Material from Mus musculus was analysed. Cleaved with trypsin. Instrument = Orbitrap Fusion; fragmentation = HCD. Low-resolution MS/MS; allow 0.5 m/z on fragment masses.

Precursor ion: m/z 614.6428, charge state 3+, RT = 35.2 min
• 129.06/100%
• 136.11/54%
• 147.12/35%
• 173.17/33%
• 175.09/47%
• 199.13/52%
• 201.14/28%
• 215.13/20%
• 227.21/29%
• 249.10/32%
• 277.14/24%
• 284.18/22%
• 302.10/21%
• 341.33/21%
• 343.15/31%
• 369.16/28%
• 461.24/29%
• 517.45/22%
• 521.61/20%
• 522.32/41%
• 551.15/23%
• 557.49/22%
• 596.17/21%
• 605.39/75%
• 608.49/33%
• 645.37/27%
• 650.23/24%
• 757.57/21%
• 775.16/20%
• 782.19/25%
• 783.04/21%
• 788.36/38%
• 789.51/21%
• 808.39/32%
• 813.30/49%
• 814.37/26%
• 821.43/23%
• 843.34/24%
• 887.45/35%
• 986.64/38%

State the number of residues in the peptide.
Length: 15 residues.

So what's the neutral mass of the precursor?
The expression (m/z − 1.00728) × 3 evaluates to 1840.907 Da.

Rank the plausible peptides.
1) RADFSTKDIYQDLNR (firm, 99%)

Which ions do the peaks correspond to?
y1 (175.09) | y4 (517.45) | y5 (645.37) | y6 (808.39) | y14^2 (843.34) | b3 (343.15) | a1 (129.06) | a6 (650.23) | y7^2 or b8^2 (461.24) | Y immonium (136.11)

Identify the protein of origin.
DNA mismatch repair protein Msh2 (Msh2, P43247), residues 229 to 243.

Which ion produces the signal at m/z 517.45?
The peak at m/z 517.45 comes from y4, that is, the last 4 residues (DLNR), charge 1+.